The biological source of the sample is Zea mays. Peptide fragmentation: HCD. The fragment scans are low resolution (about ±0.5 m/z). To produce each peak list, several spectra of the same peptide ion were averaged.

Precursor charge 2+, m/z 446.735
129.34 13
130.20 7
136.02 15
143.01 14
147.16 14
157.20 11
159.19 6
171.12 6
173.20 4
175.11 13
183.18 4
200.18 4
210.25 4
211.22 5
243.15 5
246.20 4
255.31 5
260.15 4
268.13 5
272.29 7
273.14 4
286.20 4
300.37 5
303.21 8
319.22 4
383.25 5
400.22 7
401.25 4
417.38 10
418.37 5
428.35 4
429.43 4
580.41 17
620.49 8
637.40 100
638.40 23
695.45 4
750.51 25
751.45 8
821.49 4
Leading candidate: AALGYNQR (very strong, 99%)
Mods: none; Calculated monoisotopic mass: 891.4563 Da; Explained intensity: 62%; Bonds covered: 7 of 7; Order not fixed by the main ion series: none
Peak annotations: imm. Y 136.02, y1-H2O 157.20, y1 175.11, y2-NH3 286.20, y2 303.21, y5²⁺ 319.22, y3-NH3 400.22, y3 417.38, y4 580.41, y5 637.40, y5 iso1 638.40, y6 750.51, y6 iso1 751.45, y7 821.49